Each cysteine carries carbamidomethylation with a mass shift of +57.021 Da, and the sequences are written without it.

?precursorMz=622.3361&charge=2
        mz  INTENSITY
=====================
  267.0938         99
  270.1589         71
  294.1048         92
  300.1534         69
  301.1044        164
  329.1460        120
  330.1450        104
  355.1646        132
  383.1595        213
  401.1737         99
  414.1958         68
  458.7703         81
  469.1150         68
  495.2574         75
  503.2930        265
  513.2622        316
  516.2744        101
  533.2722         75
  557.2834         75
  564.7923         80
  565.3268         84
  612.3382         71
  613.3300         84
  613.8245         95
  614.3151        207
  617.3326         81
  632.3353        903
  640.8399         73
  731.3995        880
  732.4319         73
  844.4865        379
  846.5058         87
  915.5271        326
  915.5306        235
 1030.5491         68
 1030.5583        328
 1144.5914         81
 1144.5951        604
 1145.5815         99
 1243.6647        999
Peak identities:
y4	503.2930
y5	632.3353
y6	731.3995
y7	844.4865
y8	915.5271
y9	1030.5491
y10	1144.5951
b3	329.1460
b5	513.2622
b6	612.3382
y5-H2O	614.3151
b4-NH3	383.1595
b5-H2O	495.2574
prec-H2O²⁺	613.3300
prec-NH3²⁺	613.8245
prec	1243.6647
internal-DAL	300.1534
internal-NDAL	414.1958
Ranking: {"VNDALVEEAKR": "99%"}
Molecular formula: C52H90N16O19
Error: +0.7 ppm
Intensity explained: 71%
Backbone bonds with an ion: 7 of 10
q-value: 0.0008
Protein: RemB (remB, A5FJC9)
Protein positions: 96-106
Cleavage: one end was not made by the enzyme
Order not shown by the fragments: E8-R11

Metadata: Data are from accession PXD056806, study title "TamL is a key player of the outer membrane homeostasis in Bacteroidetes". The sample was taken from Flavobacterium johnsoniae. Protein digestion was performed with trypsin. Instrument | timsTOF Pro.